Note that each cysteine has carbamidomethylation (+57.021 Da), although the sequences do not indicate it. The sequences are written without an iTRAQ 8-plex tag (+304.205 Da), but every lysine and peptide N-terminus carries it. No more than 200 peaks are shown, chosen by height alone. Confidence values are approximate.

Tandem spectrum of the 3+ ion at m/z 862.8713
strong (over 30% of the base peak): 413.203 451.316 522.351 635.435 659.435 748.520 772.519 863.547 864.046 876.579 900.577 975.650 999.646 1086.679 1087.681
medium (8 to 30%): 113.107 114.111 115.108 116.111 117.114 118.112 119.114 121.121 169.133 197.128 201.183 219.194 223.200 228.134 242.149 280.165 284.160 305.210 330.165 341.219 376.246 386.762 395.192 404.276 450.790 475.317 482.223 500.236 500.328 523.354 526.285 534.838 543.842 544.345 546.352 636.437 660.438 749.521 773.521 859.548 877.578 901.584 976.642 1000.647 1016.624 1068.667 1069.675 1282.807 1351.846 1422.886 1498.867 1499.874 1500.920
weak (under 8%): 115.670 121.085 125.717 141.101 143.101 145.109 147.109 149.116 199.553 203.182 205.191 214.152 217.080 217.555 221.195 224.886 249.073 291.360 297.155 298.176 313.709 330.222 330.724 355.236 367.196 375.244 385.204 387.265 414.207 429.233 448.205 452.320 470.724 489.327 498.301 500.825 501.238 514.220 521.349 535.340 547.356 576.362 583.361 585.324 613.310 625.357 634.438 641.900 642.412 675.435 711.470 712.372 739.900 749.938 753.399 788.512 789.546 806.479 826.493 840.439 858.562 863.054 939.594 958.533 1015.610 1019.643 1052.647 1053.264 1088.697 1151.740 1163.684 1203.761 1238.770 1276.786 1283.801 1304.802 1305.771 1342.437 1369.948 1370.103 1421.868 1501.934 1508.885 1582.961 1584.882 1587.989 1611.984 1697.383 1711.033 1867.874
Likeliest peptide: VAALLQVSPVTDIVQILAK
Estimated probability: 99%
Mods: only the fixed ones
Monoisotopic mass: 2585.5981 Da
Explained intensity: 66%
Cleavages seen: 17 of 18
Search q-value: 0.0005
Measured neutral mass: 2585.592 Da
Assignments:
113.107: reporter ion
114.111: reporter ion
115.108: reporter ion
116.111: reporter ion
117.114: reporter ion
118.112: reporter ion
119.114: reporter ion
121.121: reporter ion
169.133: PV-CO internal
197.128: PV internal
214.152: LQ-CO internal
217.080: TD internal
228.134: QV internal
242.149: LQ internal
280.165: PVT-H2O internal
284.160: VSP internal
298.176: PVT internal
305.210: cleaved tag
330.165: TDI internal
341.219: LQV internal
385.204: SPVT internal
404.276: b1
413.203: PVTD internal
414.207: PVTD internal isotope
429.233: VTDI internal
451.316: y1
452.320: y1 isotope
475.317: b2
522.351: y2
523.354: y2 isotope
526.285: PVTDI internal
546.352: b3
547.356: b3 isotope
625.357: PVTDIV internal
635.435: y3
636.437: y3 isotope
659.435: b4
660.438: b4 isotope
748.520: y4
749.521: y4 isotope
772.519: b5
773.521: b5 isotope
859.548: y5-NH3
876.579: y5
877.578: y5 isotope
900.577: b6
901.584: b6 isotope
975.650: y6
999.646: b7
1000.647: b7 isotope
1068.667: b8-H2O
1069.675: b8-H2O isotope
1086.679: b8
1087.681: b8 isotope
1203.761: y8
1282.807: b10
1283.801: b10 isotope
1304.802: y9
1498.867: b12
1499.874: b12 isotope
1500.920: y11
1501.934: y11 isotope
1711.033: b14

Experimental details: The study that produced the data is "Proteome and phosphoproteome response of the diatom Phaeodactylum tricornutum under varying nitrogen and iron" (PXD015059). The biological source of the sample is Phaeodactylum tricornutum. Experimental condition: material: cells. The protease used was trypsin. MS/MS acquired on LTQ Orbitrap Velos.